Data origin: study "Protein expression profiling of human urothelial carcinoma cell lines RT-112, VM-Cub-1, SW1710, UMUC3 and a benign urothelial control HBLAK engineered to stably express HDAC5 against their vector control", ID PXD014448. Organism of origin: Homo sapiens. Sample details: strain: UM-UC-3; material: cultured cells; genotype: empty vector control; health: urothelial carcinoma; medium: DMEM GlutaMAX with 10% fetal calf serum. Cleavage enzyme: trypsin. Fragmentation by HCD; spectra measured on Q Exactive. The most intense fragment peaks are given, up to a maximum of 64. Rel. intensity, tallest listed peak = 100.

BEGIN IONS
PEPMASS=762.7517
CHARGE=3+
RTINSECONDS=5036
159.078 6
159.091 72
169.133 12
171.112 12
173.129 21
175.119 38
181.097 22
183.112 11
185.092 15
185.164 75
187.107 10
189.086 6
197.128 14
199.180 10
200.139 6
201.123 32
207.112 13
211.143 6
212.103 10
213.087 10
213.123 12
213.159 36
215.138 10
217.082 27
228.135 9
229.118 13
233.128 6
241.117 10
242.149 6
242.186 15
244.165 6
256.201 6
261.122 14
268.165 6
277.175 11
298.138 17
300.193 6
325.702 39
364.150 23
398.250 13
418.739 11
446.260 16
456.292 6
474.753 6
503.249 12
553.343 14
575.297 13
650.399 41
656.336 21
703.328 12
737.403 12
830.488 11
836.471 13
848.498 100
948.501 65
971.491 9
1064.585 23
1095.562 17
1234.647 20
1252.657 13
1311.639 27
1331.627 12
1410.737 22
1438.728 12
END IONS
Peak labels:
| m/z | ion |
|---|---|
| 848.50 | y8 |
| 159.09 | immonium W |
| 650.40 | y6 |
| 325.70 | y6++ |
| 175.12 | y1 |
| 1064.59 | b9 |
| 1410.74 | a12 |
| 1234.65 | b11-H2O |
| 553.34 | y5 |
| 398.25 | b3 |
| 1252.66 | b11 |
| 836.47 | b7 |
| 1438.73 | b12 |
| 737.40 | b6 |
| 830.49 | y8-H2O |
| 418.74 | b7++ |
| 277.18 | y5++ |
| 456.29 | y4 |
Putative peptide: RQLPQNVLDTSWPTPPPALR (0.99)
PTMs: none
Formula: C103H164N30O29
Calculated mass: 2285.2280 Da
Precursor mass error: +2.3 ppm
Cleavages seen: 10 of 19
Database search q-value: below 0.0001
Protein: Unconventional myosin-Ic (MYO1C, O00159)
Residues: 822-841
Protein's organism: Homo sapiens
Precursor neutral mass: 2285.233 Da
Residues whose order the peaks leave open: R1-L3, P4-N6, L8-D9, T10-S11, P13-T14, P17-L19
Likely also present: LVSEFPYIEAEVK (2+, m/z 762.40): b2 213.16, b3 300.19, y4 446.26, y8 948.50, y9 1095.56, y11 1311.64